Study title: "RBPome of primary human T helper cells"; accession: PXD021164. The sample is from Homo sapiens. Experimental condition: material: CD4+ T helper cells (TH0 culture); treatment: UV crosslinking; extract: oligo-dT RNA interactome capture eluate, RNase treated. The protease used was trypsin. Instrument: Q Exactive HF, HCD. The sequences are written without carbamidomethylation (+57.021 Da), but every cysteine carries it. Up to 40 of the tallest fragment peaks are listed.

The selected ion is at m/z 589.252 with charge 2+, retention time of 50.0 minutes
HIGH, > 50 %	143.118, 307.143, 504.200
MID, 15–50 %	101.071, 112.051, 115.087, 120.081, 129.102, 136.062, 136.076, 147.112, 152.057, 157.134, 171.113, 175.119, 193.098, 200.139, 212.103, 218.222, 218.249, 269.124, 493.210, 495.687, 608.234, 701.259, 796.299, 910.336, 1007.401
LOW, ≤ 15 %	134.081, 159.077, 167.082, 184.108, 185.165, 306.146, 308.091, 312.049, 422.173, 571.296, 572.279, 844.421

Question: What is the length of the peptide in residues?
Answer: The peptide has 11 residues.

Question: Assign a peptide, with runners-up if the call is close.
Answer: GLPNGMDADCK
Probability: 99%
Next best: none in contention

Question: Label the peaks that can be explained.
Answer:
129.102,y1-H2O
143.118,a2
147.112,y1
171.113,b2
184.108,int(PN-CO)
212.103,int(PN)
269.124,int(PNG)
307.143,y2
422.173,y3
493.210,y4
495.687,y9-NH3^2+
504.200,y9^2+
608.234,y5
796.299,y7
910.336,y8
1007.401,y9

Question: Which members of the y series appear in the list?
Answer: y1, y2, y3, y4, y5, y7, y8 and y9.

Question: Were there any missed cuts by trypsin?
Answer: None.

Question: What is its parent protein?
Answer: Pumilio homolog 2 (PUM2, Q8TB72), residues 160 to 170.